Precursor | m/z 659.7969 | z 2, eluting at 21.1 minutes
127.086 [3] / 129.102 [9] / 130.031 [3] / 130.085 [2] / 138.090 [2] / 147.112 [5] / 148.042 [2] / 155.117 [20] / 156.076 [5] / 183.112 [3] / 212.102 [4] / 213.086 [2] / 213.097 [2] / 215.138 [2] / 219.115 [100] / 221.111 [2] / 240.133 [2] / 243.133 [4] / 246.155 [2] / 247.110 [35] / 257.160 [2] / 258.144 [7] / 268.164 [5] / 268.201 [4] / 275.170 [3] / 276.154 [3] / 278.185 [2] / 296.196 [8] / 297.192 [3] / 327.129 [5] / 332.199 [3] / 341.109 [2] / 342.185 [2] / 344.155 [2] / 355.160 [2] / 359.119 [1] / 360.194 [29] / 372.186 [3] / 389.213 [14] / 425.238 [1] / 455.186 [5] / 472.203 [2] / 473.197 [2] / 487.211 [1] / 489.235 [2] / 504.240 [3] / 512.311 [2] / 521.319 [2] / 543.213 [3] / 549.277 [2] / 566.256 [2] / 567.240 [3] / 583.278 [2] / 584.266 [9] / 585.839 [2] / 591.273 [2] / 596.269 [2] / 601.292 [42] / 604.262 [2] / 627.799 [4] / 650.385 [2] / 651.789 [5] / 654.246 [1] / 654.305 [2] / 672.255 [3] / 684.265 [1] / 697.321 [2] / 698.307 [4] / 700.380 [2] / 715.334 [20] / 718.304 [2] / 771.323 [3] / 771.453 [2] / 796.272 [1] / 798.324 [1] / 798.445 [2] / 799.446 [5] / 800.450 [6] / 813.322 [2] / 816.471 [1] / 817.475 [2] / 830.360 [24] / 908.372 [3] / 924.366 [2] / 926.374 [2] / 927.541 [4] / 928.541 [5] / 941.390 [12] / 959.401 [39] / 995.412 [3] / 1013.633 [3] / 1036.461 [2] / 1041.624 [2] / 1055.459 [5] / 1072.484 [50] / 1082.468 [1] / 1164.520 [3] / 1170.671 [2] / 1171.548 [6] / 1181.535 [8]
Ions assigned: 147.112 = y1 +K; 275.170 = y2 +Q; 389.213 = y3 +N; 504.240 = y4 +D; 601.292 = y5 +P; 715.334 = y6 +N; 830.360 = y7 +D; 959.401 = y8 +E; 1072.484 = y9 +I; 1171.548 = y10 +V; 247.110 = b2 +M(ox)V; 360.194 = b3 +I; 489.235 = b4 +E; 604.262 = b5 +D; 718.304 = b6 +N; 129.102 = y1-H2O; 130.085 = y1-NH3; 257.160 = y2-H2O; 258.144 = y2-NH3; 372.186 = y3-NH3; 487.211 = y4-NH3; 583.278 = y5-H2O; 584.266 = y5-NH3; 697.321 = y6-H2O; 698.307 = y6-NH3; 941.390 = y8-H2O; 1055.459 = y9-NH3; 183.112 = b2-CH4SO; 296.196 = b3-CH4SO; 342.185 = b3-H2O; 425.238 = b4-CH4SO; 654.305 = b6-CH4SO; 798.324 = b7-NH3; 219.115 = a2; 332.199 = a3; 627.799 = prec-CH4SO^2; 212.102 = internal NP; 213.086 = internal PD; 215.138 = internal IE-CO; 243.133 = internal IE; 327.129 = internal DNP; 341.109 = internal EDN-H2O; 359.119 = internal EDN; 455.186 = internal PDNQ; 472.203 = internal IEDN
Peptide: M(ox)VIEDNPDNQK
ID confidence: 99%
Mods: oxidation on M1; Molecular formula: C53H87N15O22S; Theoretical neutral mass: 1317.5871 Da; Protein match: UvrABC system protein A (Fjoh_4509, A5FBB4); Organism: Flavobacterium johnsoniae; Precursor neutral mass: 1317.579 Da; Order taken from the database: none

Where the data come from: Sample: Flavobacterium johnsoniae UW101. Recorded for this sample: strain: UW101; material: soluble fraction; extract: SDS-PAGE gel bands, trypsin digest. The protease used was trypsin. Acquisition was done on Orbitrap Fusion Lumos.